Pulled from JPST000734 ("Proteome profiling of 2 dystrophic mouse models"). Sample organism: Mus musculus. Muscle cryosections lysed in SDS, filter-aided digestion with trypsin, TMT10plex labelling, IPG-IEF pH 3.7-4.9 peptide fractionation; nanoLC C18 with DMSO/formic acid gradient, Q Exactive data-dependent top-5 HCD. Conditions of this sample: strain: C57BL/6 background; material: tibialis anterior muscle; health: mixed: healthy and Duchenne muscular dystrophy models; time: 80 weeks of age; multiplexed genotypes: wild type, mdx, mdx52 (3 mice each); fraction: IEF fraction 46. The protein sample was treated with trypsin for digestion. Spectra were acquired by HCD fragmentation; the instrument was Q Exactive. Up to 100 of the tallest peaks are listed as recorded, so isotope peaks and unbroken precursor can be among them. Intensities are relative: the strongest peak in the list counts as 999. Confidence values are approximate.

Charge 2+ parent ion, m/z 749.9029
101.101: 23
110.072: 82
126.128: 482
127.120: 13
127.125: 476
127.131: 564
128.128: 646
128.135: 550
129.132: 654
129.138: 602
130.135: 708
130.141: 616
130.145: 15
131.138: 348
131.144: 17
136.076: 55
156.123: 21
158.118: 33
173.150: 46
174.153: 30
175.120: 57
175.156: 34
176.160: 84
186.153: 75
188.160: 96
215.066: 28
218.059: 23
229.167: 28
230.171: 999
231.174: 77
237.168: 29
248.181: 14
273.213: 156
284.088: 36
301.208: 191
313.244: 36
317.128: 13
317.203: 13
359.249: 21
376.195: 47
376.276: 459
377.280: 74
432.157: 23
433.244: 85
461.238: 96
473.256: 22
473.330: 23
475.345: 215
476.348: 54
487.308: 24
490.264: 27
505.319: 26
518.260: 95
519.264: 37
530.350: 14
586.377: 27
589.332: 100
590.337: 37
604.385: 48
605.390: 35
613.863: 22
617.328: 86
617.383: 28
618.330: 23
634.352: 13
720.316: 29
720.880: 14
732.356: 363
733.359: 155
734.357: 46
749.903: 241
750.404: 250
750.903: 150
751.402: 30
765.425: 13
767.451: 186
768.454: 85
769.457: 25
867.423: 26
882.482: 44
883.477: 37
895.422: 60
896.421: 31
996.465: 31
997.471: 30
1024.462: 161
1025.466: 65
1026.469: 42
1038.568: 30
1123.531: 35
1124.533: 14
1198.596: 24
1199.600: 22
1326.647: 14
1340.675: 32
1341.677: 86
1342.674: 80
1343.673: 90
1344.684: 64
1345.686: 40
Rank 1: [TMT6plex]-AC[Carbamidomethyl]GVDYEVK[TMT6plex]
Posterior probability: 99%
Precursor error: +0.6 ppm
Intensity explained: 88%
Species: Mus musculus
Measured neutral mass: 1497.791 Da
Residues whose order the peaks leave open: none
Fragment assignments: 230.171 (cleaved tag), 130.135 (reporter), 129.132 (reporter), 128.128 (reporter), 130.141 (reporter), 129.138 (reporter), 127.131 (reporter), 128.135 (reporter), 126.128 (reporter), 127.125 (reporter), 376.276 (y_1), 732.356 (b_5), 131.138 (reporter), 750.404 (prec²⁺+i), 749.903 (prec²⁺), 475.345 (y_2), 301.208 (b_1), 767.451 (y_4), 1024.462 (b_7), 273.213 (a_1), 733.359 (b_5+i), 750.903 (prec²⁺+2i), 589.332 (a_4), 461.238 (b_2), 518.260 (b_3), 617.328 (b_4), 768.454 (y_4+i), 433.244 (a_2), 231.174 (cleaved tag+i), 377.280 (y_1+i), 1025.466 (b_7+i), 895.422 (b_6), 136.076 (immonium Y), 476.348 (y_2+i), 604.385 (y_3), 734.357 (b_5+2i), 882.482 (y_5), 1026.469 (b_7+2i), 519.264 (b_3+i), 590.337 (a_4+i), 1123.531 (b_8), 605.390 (y_3+i), 996.465 (a_7), 896.421 (b_6+i), 997.471 (a_7+i), 1038.568 (y_7), 751.402 (prec²⁺+3i), 490.264 (a_3), 586.377 (y_3-H2O), 867.423 (a_6), 769.457 (y_4+2i), 1198.596 (y_8), 218.059 (internal C[Carbamidomethyl]G), 432.157 (internal C[Carbamidomethyl]GVD), 618.330 (b_4+i), 1199.600 (y_8+i), 359.249 (y_1-NH3), 131.144 (reporter), 130.145 (reporter), 1124.533 (b_8+i), 317.128 (internal C[Carbamidomethyl]GV), 127.120 (reporter)